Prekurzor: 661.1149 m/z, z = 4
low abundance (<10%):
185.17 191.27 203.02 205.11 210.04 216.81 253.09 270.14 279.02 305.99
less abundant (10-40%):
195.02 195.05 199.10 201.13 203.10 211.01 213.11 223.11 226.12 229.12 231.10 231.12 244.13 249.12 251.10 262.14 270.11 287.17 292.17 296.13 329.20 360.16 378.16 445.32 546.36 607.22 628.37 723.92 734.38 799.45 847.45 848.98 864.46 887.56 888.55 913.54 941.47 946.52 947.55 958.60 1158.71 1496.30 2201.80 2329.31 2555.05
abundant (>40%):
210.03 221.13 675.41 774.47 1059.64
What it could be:
1. FTEIDKLVSYGTEVTAIVETGKIK, 0.99
Modified residues: none | Monoisotopic mass: 2640.4262 Da | Precursor error: +1.6 ppm | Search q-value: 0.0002 | Neutral mass: 2640.430 Da
Fragment ions:
mz,ion
201.13,int. VT
203.10,int. TE-CO
221.13,a2
223.11,int. SY-CO
229.12,int. ID
231.10,int. TE
231.12,b2-H2O
244.13,int. DK
249.12,b2
251.10,int. SY
287.17,int. TGK
329.20,y6-H2O++
360.16,b3-H2O
378.16,b3
445.32,y4
546.36,y5
675.41,y6
734.38,b6
774.47,y7
847.45,b7
887.56,y8
946.52,b8
958.60,y9
1059.64,y10
1158.71,y11

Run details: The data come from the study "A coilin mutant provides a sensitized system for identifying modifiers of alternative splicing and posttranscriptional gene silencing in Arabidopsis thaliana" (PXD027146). The sample under study is from Arabidopsis thaliana. Recorded for this sample: strain: Col-0; material: seedlings; time: 2 weeks old. Enzymatic digestion was performed using trypsin. Instrument: Q Exactive, HCD.